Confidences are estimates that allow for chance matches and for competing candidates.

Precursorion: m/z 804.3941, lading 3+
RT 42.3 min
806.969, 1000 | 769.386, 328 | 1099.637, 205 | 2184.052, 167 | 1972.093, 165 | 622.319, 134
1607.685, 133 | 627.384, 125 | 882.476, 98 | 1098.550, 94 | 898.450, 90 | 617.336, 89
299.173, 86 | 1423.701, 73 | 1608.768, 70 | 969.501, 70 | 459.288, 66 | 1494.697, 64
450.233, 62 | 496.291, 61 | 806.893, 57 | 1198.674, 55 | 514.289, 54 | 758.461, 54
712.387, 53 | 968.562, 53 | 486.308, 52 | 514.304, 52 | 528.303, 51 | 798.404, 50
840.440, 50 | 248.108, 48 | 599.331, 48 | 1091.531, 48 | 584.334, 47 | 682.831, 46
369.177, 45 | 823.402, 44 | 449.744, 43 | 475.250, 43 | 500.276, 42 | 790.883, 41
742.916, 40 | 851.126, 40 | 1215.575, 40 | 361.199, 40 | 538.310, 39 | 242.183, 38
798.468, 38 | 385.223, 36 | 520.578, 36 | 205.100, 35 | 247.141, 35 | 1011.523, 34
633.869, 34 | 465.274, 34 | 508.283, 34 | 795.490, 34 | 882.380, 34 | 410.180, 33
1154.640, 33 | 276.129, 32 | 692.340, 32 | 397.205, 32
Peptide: NLDKLGQEAQDTSELFFNDVK, probability 0.99
Molecular formula: C105H163N27O38
Calculated monoisotopic mass: 2410.1652 Da
Explained intensity: 25%
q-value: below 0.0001
Taxon: Caulobacter vibrioides
Peak identities:
299.173 → internal LGQ
449.744 → b_8^2
475.250 → y_4
584.334 → b_5
622.319 → y_5
769.386 → y_6
798.404 → prec-H2O^3
882.476 → y_7
898.450 → b_8
969.501 → b_9
1011.523 → y_8
1098.550 → y_9
2184.052 → y_19

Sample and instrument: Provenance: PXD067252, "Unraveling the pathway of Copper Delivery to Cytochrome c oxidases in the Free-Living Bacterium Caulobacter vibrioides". The sample analysed here came from Caulobacter vibrioides NA1000. Recorded for this sample: strain: NA1000; material: whole cells. The digestion used trypsin. Acquisition was done on timsTOF Pro.